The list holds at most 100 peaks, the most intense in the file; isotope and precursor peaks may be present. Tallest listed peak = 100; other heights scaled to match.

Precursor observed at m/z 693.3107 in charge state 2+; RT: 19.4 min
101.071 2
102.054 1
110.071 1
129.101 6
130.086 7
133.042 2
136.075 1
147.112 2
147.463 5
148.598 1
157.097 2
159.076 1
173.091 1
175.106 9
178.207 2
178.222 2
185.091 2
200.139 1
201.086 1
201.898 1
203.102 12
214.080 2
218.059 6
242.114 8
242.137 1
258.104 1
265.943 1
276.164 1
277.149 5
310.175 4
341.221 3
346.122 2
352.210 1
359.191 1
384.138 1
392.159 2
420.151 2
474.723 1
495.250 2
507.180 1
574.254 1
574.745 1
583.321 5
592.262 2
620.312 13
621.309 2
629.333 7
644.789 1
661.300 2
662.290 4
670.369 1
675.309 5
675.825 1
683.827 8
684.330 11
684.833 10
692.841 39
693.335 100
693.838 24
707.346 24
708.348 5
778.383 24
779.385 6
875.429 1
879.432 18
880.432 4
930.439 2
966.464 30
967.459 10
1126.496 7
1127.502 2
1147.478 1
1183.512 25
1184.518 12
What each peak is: 102.054 -> y1-H2O, 133.042 -> imm C(cam), 159.076 -> internal TG, 173.091 -> internal TA, 175.106 -> a2, 185.091 -> b2-H2O, 203.102 -> b2, 218.059 -> internal GC[Carbamidomethyl], 242.114 -> b3-H2O, 392.159 -> a4, 420.151 -> b4, 507.180 -> b5, 592.262 -> y11(2+), 620.312 -> y5, 621.309 -> y5 M+1, 707.346 -> y6, 708.348 -> y6 M+1, 778.383 -> y7, 779.385 -> y7 M+1, 879.432 -> y8, 880.432 -> y8 M+1, 966.464 -> y9, 967.459 -> y9 M+1, 1126.496 -> y10, 1127.502 -> y10 M+1, 1183.512 -> y11, 1184.518 -> y11 M+1
Candidate peptides:
* TTGC[Carbamidomethyl]STASGRTWT: secure, 99%
Formula: C55H88N18O22S; Precursor mass error: +2.0 ppm; Matched intensity: 45%; Backbone bonds with an ion: 7 of 12; Neutral mass: 1384.607 Da; Cleavage: one end was not made by the enzyme

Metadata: The sample: run type: standard; material: synthetic tryptic peptide pool. Run on Orbitrap Fusion ETD, fragmented with HCD. Origin: chemical peptide synthesis.